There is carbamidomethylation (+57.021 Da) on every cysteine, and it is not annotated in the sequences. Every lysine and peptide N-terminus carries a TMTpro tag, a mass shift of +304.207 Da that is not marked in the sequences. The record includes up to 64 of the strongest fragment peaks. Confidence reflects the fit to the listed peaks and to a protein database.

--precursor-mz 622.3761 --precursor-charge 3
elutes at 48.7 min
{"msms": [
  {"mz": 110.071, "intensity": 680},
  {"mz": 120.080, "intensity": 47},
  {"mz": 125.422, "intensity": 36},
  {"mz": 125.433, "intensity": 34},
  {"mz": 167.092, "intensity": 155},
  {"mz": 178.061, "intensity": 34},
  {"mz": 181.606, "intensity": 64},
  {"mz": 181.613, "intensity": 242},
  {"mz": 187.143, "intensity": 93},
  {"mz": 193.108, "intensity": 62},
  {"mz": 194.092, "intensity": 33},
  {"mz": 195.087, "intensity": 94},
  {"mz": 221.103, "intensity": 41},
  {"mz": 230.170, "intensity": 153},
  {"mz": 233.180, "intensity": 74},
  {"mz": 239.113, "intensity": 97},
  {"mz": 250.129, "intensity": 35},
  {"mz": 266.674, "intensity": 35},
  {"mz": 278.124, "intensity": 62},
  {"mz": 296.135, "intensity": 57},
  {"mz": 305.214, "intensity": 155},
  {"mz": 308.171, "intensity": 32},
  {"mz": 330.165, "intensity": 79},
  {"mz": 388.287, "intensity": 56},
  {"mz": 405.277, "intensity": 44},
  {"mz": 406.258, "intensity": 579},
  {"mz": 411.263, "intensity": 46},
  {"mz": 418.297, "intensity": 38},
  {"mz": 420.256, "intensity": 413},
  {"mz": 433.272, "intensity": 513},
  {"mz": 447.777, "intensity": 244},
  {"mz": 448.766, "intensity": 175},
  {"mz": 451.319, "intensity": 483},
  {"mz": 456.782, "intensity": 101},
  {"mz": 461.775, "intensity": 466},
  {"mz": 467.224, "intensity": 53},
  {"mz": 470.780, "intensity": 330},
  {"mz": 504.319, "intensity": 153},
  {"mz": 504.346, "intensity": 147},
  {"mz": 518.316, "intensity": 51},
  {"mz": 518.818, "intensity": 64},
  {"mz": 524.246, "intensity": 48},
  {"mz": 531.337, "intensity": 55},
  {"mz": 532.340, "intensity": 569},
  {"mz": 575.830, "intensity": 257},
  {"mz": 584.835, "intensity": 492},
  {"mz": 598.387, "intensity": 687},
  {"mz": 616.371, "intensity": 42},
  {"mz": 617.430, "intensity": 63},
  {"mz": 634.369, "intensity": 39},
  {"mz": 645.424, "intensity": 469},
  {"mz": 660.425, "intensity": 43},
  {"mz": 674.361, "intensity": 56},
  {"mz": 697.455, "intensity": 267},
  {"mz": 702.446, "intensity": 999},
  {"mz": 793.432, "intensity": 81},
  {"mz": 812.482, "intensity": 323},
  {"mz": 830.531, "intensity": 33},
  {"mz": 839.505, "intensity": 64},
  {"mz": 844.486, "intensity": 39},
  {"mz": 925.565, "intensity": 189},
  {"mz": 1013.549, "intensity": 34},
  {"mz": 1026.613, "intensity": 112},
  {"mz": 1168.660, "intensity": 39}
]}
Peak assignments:
m/z 451.32: y1
m/z 598.39: y2
m/z 697.46: y3
m/z 812.48: y4
m/z 925.57: y5
m/z 1026.61: y6
m/z 433.27: b1
m/z 532.34: b2
m/z 645.42: b3
m/z 702.45: b4
m/z 839.51: b5
m/z 420.26: b5(2+)
m/z 470.78: b6(2+)
m/z 1168.66: b8
m/z 584.84: b8(2+)
m/z 634.37: b9(2+)
m/z 461.78: b6-H2O(2+)
m/z 518.32: b7-H2O(2+)
m/z 575.83: b8-H2O(2+)
m/z 405.28: a1
m/z 504.35: a2
m/z 617.43: a3
m/z 616.37: parent-H2O(3+)
m/z 167.09: int(GH-CO)
m/z 195.09: int(GH)
m/z 221.10: int(HT-H2O)
m/z 239.11: int(HT)
m/z 278.12: int(GHT-H2O)
m/z 296.14: int(GHT)
m/z 308.17: int(LGH)
m/z 330.17: int(TLD)
m/z 467.22: int(HTLD)
m/z 110.07: Imm-H
m/z 120.08: Imm-F
m/z 305.21: intact tag
m/z 518.82: b7-H2O(2+) M+1
Possible sequences:
1. QVLGHTLDVFK - 0.99
Chemical formula: C74[13C]14H143N17[15N]4O22; Theoretical neutral mass: 1864.1068 Da; Precursor mass error: -0.2 ppm; Cleavages seen: 10 of 10; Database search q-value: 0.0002; Source protein: DNA topoisomerase 3-beta-1 (TOP3B, O95985); Protein positions: 580-590; Residues the ladder does not order: none

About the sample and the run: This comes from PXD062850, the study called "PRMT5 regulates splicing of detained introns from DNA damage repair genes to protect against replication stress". The sample is from Homo sapiens. The sample: material: Merkel cell carcinoma cells. Digestion of the proteins employed trypsin. Tandem mass spectra were obtained on Orbitrap Eclipse by means of HCD fragmentation.